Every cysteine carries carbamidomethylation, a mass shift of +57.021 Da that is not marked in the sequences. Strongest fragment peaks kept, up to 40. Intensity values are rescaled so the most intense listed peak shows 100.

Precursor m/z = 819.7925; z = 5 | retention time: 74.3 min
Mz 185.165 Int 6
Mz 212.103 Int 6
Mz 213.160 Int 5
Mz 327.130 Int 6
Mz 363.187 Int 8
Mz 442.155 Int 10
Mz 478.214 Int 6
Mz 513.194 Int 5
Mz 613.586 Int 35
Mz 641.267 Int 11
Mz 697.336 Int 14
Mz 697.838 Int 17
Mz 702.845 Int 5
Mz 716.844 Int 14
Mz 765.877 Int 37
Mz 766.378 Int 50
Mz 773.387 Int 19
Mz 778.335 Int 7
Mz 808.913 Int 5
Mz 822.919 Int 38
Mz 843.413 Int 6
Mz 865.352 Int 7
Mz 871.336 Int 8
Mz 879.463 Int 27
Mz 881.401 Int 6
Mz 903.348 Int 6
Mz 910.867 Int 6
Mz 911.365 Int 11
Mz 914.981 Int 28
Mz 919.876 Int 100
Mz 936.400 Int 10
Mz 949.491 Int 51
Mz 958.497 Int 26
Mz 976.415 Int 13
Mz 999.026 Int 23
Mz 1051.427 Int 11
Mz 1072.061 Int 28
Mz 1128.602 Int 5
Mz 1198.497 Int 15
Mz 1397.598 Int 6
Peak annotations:
* 363.187 = y(3)
* 478.214 = y(4)
* 778.335 = y(6)
* 936.400 = y(8)
* 1051.427 = y(9)
* 1198.497 = y(10)
* 1397.598 = y(12)
* 919.876 = y(16)++
* 613.586 = y(16)+++
* 976.415 = y(17)++
* 213.160 = b(2)
* 716.844 = b(13)++
* 773.387 = b(14)++
* 822.919 = b(15)++
* 879.463 = b(16)++
* 914.981 = b(17)++
* 958.497 = b(18)++
* 1072.061 = b(20)++
* 1128.602 = b(21)++
* 910.867 = y(16)-H2O++
* 911.365 = y(16)-NH3++
* 949.491 = b(18)-H2O++
* 999.026 = b(19)-H2O++
* 185.165 = a(2)
* 212.103 = internal PN
* 327.130 = internal PND
* 442.155 = internal PNDD
* 513.194 = internal PNDDA
Best hit: LVLGTHTSDEQNHLVIASVQLPNDDAQFDASHYDSEK with an M+1 precursor
Reliability: 90%
Explained intensity: 76%
Protein's organism: Homo sapiens
Precursor neutral mass: 4093.926 Da (M+1 peak)
Residues whose order the peaks leave open: L1-V2, L3-H13, V19-Q20, P22-D25, A26-Q27, A30-S31, H32-Y33, S35-K37

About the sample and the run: Derived from Homo sapiens. Sample details: strain: NB4; material: cells; medium: RPMI-1640; method: label-free nanoLC-MS/MS, Q Exactive, Top10 HCD. Protease used: trypsin. The peptide ions were fragmented by HCD.